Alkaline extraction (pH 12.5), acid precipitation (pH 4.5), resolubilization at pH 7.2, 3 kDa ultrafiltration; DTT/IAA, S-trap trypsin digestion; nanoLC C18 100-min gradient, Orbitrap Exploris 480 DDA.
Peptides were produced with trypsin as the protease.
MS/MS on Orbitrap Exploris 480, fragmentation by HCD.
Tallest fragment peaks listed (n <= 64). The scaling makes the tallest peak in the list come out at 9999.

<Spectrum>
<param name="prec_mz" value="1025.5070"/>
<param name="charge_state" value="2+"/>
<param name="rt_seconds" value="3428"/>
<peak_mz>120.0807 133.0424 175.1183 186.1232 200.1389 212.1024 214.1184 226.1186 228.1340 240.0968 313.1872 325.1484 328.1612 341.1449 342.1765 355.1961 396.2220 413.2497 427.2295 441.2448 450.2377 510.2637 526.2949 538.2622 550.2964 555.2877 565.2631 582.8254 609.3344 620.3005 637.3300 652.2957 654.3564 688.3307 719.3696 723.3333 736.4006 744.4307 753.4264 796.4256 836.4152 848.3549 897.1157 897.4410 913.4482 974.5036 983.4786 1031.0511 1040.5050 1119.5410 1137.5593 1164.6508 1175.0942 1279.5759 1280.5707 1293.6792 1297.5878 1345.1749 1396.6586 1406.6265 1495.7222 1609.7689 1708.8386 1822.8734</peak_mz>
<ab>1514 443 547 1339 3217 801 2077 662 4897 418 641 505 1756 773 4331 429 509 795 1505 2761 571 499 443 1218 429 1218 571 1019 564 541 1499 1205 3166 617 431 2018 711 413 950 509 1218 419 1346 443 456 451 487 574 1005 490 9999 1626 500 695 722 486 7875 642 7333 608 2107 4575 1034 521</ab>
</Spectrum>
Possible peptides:
#1 NINVNVVC[Carbamidomethyl]PGFIASDMTAK [99%]
Molecular formula: C88H144N24O28S2 | Theoretical neutral mass: 2049.0023 Da | Mass error: -1.4 ppm | Share of listed intensity explained: 82% | Precursor neutral mass: 2048.999 Da
What each peak is:
450.2377 y4
565.2631 y5
652.2957 y6
723.3333 y7
836.4152 y8
983.4786 y9
1040.5050 y10
1137.5593 y11
1297.5878 y12
1396.6586 y13
1495.7222 y14
1609.7689 y15
1708.8386 y16
1822.8734 y17
228.1340 b2
342.1765 b3
441.2448 b4
555.2877 b5
654.3564 b6
753.4264 b7
913.4482 b8
1119.5410 y11-H2O
1279.5759 y12-H2O
1280.5707 y12-NH3
325.1484 b3-NH3
538.2622 b5-NH3
637.3300 b6-NH3
736.4006 b7-NH3
200.1389 a2
413.2497 a4
186.1232 int NV-CO
214.1184 int NV
313.1872 int VNV
328.1612 int NVN
427.2295 int NVNV
120.0807 immonium F
133.0424 immonium C(cam)